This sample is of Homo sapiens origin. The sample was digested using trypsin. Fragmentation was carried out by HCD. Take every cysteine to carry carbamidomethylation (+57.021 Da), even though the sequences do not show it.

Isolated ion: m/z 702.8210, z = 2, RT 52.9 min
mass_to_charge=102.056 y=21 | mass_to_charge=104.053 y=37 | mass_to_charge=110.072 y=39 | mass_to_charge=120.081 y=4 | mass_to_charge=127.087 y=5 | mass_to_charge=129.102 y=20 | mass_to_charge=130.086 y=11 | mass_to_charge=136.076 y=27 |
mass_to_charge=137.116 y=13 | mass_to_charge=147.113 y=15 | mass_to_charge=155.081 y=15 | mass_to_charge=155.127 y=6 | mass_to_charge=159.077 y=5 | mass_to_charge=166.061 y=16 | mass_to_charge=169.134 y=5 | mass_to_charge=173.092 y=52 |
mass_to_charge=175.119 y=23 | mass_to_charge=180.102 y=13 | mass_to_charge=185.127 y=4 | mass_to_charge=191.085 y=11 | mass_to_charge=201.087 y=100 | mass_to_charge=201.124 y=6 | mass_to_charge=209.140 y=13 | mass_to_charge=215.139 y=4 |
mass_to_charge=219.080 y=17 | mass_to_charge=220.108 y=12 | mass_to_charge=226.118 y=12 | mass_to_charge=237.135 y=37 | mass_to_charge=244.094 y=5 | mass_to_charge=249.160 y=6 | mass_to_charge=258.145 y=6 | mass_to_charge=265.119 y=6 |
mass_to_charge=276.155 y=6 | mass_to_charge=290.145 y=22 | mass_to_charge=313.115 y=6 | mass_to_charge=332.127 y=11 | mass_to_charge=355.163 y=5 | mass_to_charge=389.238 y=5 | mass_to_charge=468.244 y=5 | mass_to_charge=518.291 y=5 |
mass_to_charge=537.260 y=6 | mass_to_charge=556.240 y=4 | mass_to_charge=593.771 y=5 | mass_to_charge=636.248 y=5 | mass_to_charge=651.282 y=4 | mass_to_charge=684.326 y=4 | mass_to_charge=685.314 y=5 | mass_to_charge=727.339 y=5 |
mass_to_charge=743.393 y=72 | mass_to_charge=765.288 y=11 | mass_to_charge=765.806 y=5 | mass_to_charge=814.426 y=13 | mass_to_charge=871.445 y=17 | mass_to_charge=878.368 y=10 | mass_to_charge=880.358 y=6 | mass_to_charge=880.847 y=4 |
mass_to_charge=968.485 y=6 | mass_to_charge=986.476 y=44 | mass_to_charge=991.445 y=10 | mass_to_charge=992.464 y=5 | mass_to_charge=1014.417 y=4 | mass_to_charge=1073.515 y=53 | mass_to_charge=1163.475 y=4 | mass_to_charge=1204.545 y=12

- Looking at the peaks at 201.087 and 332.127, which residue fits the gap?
  For a gap of 131.040, the match is methionine (M), with residue mass 131.040.

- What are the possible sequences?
  AEMSN(+0.98)GAPQELEK [confident, 99%]

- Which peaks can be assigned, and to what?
  y1 (147.113); y2 (276.155); y3 (389.238); y6 (743.393); y7 (814.426); y8 (871.445); y9 (986.476); y10 (1073.515); y10++ (537.260); y11 (1204.545); b2 (201.087); b3 (332.127); y1-H2O (129.102); y1-NH3 (130.086); y2-H2O (258.145); y11-H2O++ (593.771); a2 (173.092); int MS-CO (191.085); int MS (219.080); int PQ (226.118); int N(+0.98)GA (244.094); int PQE (355.163); int PQEL (468.244); immonium E (102.056); immonium M (104.053)

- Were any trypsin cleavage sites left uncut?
  Count: 0.

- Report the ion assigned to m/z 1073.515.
  The peak at m/z 1073.515 is y10: the last 10 residues (SNGAPQELEK), charge 1+.

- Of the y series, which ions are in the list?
  y1, y2, y3, y6, y7, y8, y9, y10 and y11.

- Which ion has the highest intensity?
  At m/z 201.087 the ion is b2, which denotes the first 2 residues (AE), charge 1+.